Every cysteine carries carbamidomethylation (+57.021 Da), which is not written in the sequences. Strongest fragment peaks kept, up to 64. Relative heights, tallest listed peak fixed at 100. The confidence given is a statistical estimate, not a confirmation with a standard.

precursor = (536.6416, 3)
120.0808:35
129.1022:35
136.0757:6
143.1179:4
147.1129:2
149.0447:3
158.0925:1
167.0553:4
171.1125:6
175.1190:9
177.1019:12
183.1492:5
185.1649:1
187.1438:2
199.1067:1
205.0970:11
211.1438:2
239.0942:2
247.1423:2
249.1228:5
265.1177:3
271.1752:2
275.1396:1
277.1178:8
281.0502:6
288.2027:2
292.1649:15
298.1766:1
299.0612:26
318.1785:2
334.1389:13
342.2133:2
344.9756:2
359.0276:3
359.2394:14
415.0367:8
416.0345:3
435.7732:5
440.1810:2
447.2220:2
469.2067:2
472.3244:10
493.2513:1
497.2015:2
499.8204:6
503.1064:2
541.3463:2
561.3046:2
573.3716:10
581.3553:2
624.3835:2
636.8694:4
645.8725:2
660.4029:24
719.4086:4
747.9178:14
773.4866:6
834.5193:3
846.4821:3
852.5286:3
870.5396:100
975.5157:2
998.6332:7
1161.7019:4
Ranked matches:
1) LGFEYKPISTIALR: secure
Formula: C76H122N18O20 | Error: -3.3 ppm | Explained intensity: 75% | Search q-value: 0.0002 | Source protein: Uncharacterized protein (PBR_0146, D8DXW1) | Location: 413-426 | Taxon: Segatella baroniae | Residues the ladder does not order: none
Fragment annotation: 175.1190 = y1; 288.2027 = y2; 359.2394 = y3; 472.3244 = y4; 573.3716 = y5; 660.4029 = y6; 773.4866 = y7; 870.5396 = y8; 435.7732 = y8++; 998.6332 = y9; 499.8204 = y9++; 1161.7019 = y10; 581.3553 = y10++; 645.8725 = y11++; 719.4086 = y12++; 747.9178 = y13++; 171.1125 = b2; 318.1785 = b3; 447.2220 = b4; 158.0925 = y1-NH3; 271.1752 = y2-NH3; 342.2133 = y3-NH3; 852.5286 = y8-H2O; 636.8694 = y11-H2O++; 143.1179 = a2; 177.1019 = int(GF-CO); 183.1492 = int(PI-CO); 205.0970 = int(GF); 211.1438 = int(PI); 249.1228 = int(FE-CO); 277.1178 = int(FE); 292.1649 = int(YK); 298.1766 = int(PIS); 334.1389 = int(GFE); 440.1810 = int(FEY); 497.2015 = int(GFEY); 120.0808 = imm. F; 136.0757 = imm. Y

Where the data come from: Taxonomy: Segatella baroniae B14. Sample conditions: strain: B14; material: cells; medium: M2-B. The protease used was trypsin. Peptides were fragmented with HCD and the spectra were recorded on Q Exactive HF.